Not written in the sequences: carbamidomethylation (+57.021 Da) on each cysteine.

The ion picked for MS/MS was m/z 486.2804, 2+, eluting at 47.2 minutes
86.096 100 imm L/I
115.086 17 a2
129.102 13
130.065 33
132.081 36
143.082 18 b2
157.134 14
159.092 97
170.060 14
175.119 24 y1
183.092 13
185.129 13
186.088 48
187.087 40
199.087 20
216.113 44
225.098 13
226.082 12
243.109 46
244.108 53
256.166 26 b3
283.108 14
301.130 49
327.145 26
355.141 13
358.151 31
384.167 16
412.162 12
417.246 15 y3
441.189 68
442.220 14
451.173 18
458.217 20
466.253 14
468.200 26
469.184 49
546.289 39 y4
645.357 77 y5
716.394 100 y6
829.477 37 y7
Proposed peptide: AALAVELER
Confidence: 99%
Alternatives: -
Modified residues: none | Elemental formula: C42H74N12O14 | Monoisotopic mass: 970.5447 Da | Precursor mass error: +1.5 ppm | Intensity explained: 34% | Backbone bonds with an ion: 6 of 8 | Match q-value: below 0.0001 | Precursor neutral mass: 970.546 Da | Stretches of unproven order: L7-E8

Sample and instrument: This one is from Toxoplasma gondii ME49. The sample: strain: ME49; extract: in-gel tryptic digest. The proteins had been digested by trypsin. The data come from Orbitrap Eclipse.